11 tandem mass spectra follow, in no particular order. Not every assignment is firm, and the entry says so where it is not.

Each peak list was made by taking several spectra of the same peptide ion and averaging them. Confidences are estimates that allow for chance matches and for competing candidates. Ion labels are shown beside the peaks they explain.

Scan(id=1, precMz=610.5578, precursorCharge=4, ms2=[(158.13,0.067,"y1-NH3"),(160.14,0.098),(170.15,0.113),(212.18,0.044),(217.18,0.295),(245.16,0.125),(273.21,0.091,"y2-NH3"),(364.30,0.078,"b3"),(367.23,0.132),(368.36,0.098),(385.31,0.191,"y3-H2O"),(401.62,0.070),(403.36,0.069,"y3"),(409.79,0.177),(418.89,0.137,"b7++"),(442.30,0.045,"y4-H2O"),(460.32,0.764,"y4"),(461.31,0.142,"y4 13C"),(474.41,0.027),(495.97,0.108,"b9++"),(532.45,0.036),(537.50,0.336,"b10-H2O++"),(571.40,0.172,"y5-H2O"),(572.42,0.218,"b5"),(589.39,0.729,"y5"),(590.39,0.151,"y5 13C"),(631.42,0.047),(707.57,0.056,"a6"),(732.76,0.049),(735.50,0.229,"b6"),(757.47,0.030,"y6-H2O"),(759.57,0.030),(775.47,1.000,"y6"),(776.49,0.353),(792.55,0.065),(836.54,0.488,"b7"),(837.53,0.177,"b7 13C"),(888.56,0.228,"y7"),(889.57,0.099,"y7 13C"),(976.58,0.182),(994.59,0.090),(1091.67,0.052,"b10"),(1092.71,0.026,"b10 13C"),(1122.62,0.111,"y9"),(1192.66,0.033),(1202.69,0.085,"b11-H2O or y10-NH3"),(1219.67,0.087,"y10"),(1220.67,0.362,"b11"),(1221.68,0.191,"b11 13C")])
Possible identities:
- HILHAYTPGTEPFSLWEGLDR, probability 99%
Modified residues: none
Bond coverage: 13 of 20

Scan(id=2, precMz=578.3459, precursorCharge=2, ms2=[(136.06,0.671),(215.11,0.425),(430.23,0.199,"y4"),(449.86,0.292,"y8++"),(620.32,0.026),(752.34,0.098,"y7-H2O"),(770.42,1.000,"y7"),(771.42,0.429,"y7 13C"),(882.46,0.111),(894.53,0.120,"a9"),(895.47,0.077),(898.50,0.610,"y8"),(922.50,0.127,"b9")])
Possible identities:
- GSLQAIRPVSK, probability 90%
Modified residues: none
Bond coverage: 4 of 10

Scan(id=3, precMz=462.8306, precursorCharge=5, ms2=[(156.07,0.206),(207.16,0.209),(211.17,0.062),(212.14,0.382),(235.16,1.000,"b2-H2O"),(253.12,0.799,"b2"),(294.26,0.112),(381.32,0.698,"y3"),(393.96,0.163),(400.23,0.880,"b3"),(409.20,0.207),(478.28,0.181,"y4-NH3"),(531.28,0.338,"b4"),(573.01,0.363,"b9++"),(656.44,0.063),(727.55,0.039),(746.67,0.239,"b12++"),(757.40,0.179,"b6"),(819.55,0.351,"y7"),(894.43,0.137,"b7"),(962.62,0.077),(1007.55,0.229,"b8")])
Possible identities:
- HDFMPEHIHSLFPNLNPHK, probability 99%
Modified residues: none
Bond coverage: 9 of 18

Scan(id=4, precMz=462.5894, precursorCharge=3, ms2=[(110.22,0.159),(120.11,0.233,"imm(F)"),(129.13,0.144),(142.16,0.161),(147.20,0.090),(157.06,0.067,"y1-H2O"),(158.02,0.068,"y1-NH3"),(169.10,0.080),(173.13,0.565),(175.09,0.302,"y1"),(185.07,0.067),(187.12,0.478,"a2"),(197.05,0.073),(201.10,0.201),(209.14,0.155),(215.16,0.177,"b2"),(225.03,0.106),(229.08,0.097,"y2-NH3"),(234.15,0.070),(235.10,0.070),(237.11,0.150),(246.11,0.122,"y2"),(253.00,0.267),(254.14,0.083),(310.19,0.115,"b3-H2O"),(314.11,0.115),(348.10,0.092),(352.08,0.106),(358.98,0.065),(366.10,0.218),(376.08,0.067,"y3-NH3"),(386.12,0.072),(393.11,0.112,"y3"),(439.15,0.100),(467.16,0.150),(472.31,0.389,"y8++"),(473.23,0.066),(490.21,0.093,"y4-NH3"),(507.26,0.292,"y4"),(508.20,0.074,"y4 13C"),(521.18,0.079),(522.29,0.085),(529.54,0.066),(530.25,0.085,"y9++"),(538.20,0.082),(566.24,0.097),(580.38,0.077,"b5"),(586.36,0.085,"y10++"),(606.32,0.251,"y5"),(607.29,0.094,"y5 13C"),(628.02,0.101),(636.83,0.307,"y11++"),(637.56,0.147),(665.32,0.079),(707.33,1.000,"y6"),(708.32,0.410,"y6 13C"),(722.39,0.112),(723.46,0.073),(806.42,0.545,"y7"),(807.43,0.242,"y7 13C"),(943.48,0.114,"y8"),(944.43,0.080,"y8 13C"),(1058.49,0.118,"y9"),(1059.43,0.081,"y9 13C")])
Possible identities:
- ITLDHVTVNFAR, probability 99%
Modified residues: none
Bond coverage: 11 of 11

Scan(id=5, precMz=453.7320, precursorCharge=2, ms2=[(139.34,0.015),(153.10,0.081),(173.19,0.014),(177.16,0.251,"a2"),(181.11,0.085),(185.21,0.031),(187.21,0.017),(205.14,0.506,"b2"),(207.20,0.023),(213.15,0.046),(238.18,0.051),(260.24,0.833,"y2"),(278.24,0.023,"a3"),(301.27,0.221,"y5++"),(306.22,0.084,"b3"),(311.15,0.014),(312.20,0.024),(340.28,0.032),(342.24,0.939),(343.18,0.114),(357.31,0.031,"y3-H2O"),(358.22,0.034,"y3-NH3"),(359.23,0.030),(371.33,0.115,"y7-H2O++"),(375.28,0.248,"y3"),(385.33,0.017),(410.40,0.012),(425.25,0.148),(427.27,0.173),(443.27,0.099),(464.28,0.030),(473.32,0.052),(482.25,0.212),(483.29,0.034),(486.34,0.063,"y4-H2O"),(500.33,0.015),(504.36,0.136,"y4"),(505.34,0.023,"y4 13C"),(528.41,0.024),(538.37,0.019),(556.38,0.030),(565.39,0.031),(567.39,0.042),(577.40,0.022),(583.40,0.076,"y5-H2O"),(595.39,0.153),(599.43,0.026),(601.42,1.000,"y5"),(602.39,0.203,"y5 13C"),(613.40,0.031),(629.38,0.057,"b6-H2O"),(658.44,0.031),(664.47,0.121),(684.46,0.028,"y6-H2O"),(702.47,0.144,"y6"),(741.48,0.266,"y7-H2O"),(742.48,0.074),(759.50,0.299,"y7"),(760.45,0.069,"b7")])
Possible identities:
- FGTPEDLK, probability 99%
Modified residues: none
Bond coverage: 7 of 7
Species: Zea mays

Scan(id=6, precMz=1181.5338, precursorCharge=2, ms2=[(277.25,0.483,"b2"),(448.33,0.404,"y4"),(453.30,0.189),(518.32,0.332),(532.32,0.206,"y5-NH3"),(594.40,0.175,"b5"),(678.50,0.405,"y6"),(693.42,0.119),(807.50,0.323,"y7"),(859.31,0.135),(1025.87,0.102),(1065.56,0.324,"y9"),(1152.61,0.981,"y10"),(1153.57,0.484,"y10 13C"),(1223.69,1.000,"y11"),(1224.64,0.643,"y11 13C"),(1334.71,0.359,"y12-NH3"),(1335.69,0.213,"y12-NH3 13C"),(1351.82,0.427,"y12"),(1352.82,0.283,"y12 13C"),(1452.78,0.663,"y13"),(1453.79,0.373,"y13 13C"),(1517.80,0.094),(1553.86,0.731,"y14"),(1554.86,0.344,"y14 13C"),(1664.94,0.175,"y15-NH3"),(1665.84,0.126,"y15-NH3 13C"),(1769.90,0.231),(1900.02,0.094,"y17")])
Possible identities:
- IYADMSQTTQASEEEETTVTK, probability 99%
Modified residues: none
Bond coverage: 12 of 20

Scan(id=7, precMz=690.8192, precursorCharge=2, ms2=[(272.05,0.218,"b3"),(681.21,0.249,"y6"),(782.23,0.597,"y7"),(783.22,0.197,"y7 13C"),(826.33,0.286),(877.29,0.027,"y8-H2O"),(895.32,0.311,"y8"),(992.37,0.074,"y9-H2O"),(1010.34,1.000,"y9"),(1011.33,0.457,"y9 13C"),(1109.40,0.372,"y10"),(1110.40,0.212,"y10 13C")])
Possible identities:
- GTLVDITC(+57.02)DSDGK, probability 90%
Modified residues: carbamidomethylation on C8
Bond coverage: 5 of 12

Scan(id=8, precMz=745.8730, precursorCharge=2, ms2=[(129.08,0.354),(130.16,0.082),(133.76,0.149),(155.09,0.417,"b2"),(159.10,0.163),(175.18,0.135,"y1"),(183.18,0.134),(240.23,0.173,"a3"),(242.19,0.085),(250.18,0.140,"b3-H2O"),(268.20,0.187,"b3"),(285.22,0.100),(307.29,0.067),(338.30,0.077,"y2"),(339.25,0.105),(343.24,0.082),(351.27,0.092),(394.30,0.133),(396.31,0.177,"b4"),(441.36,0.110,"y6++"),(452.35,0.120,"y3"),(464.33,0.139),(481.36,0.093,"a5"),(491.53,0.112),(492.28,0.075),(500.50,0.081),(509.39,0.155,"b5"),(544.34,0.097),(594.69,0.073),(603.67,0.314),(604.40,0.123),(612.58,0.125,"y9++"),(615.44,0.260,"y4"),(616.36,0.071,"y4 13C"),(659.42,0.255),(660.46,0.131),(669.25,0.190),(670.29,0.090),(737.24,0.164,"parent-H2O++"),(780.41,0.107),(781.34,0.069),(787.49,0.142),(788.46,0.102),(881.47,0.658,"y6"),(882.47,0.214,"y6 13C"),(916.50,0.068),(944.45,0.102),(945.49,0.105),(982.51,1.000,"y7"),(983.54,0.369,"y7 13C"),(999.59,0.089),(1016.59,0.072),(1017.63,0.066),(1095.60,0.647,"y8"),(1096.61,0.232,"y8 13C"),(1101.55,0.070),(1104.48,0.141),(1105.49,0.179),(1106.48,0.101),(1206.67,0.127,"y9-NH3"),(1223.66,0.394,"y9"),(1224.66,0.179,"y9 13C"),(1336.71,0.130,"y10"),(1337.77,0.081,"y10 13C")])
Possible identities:
- GPIQLTHEYNYR, probability 99%
Modified residues: none
Bond coverage: 9 of 11

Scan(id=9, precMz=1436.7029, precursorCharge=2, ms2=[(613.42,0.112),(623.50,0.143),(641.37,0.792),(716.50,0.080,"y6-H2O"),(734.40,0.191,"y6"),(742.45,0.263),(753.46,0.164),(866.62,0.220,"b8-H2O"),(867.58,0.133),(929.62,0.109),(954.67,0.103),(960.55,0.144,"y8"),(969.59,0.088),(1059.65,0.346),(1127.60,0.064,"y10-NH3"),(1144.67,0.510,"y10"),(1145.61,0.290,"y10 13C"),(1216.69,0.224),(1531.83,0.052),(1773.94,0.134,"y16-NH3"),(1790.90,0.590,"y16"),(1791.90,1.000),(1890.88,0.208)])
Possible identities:
- IQTPTDEVVVPYDTVASPPEDLEETK, probability 60%
- other, probability 40%

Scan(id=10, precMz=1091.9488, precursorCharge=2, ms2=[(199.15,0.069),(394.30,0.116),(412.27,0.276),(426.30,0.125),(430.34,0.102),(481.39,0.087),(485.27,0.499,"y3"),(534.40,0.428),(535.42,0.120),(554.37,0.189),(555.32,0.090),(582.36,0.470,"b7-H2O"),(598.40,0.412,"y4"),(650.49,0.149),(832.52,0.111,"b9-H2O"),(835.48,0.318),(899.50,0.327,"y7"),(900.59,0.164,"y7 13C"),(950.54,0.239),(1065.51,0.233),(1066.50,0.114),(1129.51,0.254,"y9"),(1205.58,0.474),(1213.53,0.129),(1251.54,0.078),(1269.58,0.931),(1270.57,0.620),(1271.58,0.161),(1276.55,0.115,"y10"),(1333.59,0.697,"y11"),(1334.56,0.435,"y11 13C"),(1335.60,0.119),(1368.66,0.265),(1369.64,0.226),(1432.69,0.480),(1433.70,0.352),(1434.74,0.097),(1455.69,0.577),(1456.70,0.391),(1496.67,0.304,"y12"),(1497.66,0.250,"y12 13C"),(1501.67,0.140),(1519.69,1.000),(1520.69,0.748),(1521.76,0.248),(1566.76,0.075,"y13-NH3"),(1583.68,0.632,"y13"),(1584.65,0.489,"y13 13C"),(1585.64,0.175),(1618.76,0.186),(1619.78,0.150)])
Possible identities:
- GIGDGTVSYGM(+15.99)DDADDIYM(+15.99)R, probability 90%
Modified residues: oxidation on M11 and oxidation on M19
Bond coverage: 8 of 19

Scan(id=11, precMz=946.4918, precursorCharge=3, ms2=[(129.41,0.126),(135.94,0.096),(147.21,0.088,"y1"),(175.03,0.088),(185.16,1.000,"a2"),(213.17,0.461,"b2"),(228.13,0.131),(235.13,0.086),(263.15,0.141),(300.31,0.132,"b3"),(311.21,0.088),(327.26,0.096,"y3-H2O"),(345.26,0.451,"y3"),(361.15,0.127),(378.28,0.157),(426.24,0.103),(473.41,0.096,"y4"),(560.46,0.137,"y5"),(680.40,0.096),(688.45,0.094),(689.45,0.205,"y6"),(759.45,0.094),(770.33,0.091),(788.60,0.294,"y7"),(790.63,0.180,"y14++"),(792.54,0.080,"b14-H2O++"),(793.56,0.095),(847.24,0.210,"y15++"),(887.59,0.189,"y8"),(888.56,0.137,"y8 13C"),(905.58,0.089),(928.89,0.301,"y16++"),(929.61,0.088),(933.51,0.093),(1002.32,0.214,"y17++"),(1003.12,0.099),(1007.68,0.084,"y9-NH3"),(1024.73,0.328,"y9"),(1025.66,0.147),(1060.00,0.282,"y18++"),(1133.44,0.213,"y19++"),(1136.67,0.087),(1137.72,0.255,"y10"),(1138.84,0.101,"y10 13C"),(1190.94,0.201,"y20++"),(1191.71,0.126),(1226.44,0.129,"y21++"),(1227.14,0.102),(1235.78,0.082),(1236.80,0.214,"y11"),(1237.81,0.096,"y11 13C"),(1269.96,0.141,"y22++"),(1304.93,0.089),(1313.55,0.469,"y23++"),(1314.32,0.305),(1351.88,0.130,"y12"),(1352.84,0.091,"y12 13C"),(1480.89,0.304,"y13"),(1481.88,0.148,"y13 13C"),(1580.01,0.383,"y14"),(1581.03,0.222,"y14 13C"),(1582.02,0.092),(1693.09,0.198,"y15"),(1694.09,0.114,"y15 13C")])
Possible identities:
- IVSSADFDFYIVEDVIHVVESKPTK, probability 99%
Modified residues: none
Bond coverage: 22 of 24

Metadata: This one is from Zea mays. Fragmentation: HCD. MS2 resolution: low (0.5 m/z tolerance).